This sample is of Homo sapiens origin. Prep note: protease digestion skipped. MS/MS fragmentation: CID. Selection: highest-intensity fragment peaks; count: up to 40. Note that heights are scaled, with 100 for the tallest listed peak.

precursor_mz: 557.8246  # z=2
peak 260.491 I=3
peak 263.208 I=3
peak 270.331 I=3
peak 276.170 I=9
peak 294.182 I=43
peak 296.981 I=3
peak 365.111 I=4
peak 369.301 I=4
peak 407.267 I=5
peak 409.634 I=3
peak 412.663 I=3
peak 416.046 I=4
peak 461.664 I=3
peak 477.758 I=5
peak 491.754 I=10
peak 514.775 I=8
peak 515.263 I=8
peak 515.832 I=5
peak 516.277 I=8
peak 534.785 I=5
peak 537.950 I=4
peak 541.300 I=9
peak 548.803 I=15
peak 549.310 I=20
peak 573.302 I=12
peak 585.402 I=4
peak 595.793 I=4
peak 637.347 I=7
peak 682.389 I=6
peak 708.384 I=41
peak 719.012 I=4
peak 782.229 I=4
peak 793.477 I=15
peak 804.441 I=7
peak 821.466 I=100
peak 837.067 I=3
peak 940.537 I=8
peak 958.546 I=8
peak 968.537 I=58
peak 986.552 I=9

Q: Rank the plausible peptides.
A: RLYFGALFK [confident]

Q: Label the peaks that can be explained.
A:
- y2-H2O+, 276.170
- y2+, 294.182
- y3+, 407.267
- precursor-NH3++, 549.310
- b5+, 637.347
- y6+, 682.389
- b6+, 708.384
- a7+, 793.477
- b7-NH3+, 804.441
- b7+, 821.466
- a8+, 940.537
- y8+, 958.546
- b8+, 968.537

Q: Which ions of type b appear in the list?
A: b5, b6, b7 and b8.

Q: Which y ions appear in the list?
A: y2, y3, y6 and y8.

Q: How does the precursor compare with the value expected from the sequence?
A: m/z calculated: 557.8240. Resulting error: +1.0 ppm.